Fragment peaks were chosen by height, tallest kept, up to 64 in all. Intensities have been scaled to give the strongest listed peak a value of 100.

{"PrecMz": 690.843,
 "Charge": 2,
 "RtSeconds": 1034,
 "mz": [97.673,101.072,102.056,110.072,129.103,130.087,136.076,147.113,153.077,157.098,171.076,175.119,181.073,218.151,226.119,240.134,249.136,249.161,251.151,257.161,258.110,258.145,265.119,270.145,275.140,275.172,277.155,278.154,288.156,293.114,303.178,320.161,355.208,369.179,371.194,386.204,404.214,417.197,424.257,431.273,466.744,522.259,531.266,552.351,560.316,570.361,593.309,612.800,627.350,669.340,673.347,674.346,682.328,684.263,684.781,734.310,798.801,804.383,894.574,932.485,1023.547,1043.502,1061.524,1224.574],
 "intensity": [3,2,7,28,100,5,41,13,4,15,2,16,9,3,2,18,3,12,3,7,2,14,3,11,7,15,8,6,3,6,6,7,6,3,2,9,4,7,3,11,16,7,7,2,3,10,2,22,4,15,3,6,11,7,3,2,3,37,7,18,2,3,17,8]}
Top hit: (+43.01)-IYEKDEEKQR (0.99)
Molecular formula: C58H93N17O22
Fragment ions: a1 129.10, imm Y 136.08, y6 804.38, y9(2+) 612.80, EK-H2O internal 240.13, y7 932.49, y8 1061.52, y1 175.12, y7(2+) 466.74, b1 157.10, EK internal 258.15, y3 431.27, precursor-NH3(2+) 682.33, EKQ internal 386.20, y8-H2O(2+) 522.26, imm E 102.06, b2 320.16, KQ internal 257.16, y8(2+) 531.27, YE internal 293.11, y2 303.18, y4 560.32, YE-CO internal 265.12, imm Q 101.07

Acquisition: The analysed material came from Homo sapiens. Conditions of this sample: material: lung tissue; clinical group: lung squamous cell carcinoma tumor; method: label-free LC-MS/MS, Q Exactive, basic reversed-phase fractionation; fraction: bRPLC fraction 07. Proteins were proteolysed with trypsin. The data were collected using HCD fragmentation.